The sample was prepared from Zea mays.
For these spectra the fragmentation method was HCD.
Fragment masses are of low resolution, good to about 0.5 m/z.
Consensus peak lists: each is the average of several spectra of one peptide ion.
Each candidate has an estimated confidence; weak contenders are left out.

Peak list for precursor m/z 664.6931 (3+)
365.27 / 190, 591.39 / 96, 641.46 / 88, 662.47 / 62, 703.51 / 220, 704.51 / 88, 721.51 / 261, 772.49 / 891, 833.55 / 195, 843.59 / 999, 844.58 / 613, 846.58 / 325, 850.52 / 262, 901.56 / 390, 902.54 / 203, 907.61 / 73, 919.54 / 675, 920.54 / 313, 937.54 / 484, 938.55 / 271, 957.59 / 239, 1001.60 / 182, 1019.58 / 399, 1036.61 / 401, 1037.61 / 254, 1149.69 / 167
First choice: ELLDHLESVLANEPVSVK - 90%
PTMs: none | Chemical formula: C88H146N22O30 | Calculated mass: 1991.0575 Da | Share of listed intensity explained: 73% | Bonds covered: 6 of 17 | Order not fixed by the main ion series: E1-L6, N12-K18
Interpreted peaks:
591.39	b5-NH3
641.46	y6-NH3
703.51	b6-H2O
704.51	b6-H2O M+1
721.51	b6
772.49	y7
843.59	y8
844.58	y8 M+1
850.52	b7
919.54	b8-H2O
920.54	b8-H2O M+1
937.54	b8
938.55	b8 M+1
1036.61	b9
1037.61	b9 M+1
1149.69	b10